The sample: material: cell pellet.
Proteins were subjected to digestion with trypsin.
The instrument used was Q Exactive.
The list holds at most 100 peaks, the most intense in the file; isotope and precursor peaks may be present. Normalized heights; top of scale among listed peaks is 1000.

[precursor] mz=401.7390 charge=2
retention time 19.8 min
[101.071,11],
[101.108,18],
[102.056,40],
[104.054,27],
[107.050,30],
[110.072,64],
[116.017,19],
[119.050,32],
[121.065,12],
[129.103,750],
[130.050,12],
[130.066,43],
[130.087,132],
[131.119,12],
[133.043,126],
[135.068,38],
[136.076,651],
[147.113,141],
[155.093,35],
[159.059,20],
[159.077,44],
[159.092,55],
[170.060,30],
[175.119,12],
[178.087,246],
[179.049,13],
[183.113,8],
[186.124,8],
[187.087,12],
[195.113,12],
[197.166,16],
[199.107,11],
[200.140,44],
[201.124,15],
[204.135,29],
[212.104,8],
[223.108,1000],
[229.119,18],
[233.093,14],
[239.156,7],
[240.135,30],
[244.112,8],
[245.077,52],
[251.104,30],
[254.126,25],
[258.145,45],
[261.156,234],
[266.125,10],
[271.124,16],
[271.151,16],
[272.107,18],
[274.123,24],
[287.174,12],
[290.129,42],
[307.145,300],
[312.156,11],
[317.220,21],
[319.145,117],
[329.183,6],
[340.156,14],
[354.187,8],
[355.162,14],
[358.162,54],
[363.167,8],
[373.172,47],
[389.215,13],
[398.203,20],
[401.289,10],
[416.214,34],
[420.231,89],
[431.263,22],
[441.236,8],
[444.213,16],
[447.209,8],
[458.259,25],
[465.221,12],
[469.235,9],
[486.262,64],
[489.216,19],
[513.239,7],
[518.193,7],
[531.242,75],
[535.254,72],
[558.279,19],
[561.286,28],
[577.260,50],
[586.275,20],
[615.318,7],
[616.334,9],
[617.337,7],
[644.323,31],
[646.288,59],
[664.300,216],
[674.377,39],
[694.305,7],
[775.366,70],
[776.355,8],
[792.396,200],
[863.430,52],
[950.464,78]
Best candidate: KLDELGK - 85%
Modifications: none | Theoretical neutral mass: 801.4596 Da | Precursor error: +4.8 ppm | Bond coverage: 5 of 6 | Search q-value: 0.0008 | Order taken from the database: D3-E4
Annotation: 101.108 = a(1); 102.056 = immonium E; 129.103 = y(1)-H2O; 130.087 = y(1)-NH3; 147.113 = y(1); 186.124 = y(2)-H2O; 204.135 = y(2); 317.220 = y(3); 329.183 = y(6)-NH3++; 469.235 = b(4)-NH3; 486.262 = b(4); 561.286 = y(5); 674.377 = y(6)
Probable co-eluting peptide: SYSAKEDIC[+57.0215]K, 3+, precursor 400.86. Ions: 251.104 = b(2); 307.145 = y(2); 420.231 = y(3); 535.254 = y(4); 664.300 = y(5); 792.396 = y(6); 863.430 = y(7); 950.464 = y(8)